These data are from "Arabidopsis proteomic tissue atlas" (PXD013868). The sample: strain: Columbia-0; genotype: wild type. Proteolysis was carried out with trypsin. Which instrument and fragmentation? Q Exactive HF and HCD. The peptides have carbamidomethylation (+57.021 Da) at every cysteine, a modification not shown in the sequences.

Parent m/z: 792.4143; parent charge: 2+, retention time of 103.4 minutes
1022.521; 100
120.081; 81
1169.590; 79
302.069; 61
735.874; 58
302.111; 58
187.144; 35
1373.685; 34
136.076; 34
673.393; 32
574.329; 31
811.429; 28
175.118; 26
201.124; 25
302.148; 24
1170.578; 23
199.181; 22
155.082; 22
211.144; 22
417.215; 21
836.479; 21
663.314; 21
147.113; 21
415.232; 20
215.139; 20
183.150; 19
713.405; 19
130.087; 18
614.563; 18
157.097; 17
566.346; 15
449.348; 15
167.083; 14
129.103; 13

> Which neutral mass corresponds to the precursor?
Subtract 1.00728 from the m/z and multiply the result by 2: 1582.814 Da.

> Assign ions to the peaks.
immonium F 120.081
internal VG-CO 129.103
immonium Y 136.076
internal PG 155.082
internal VG 157.097
y1 175.118
a2 183.150
internal LT-CO 187.144
b2 211.144
internal LT 215.139
internal PGF 302.148
b4 415.232
y6 574.329
y7 673.393
y14++ 735.874
y10 1022.521
y11 1169.590
y13 1373.685

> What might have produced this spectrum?
LPGFFGEYVGLTGAR
P(correct): 99%

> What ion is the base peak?
m/z 1022.521 = y10; the last 10 residues (GEYVGLTGAR), charge 1+.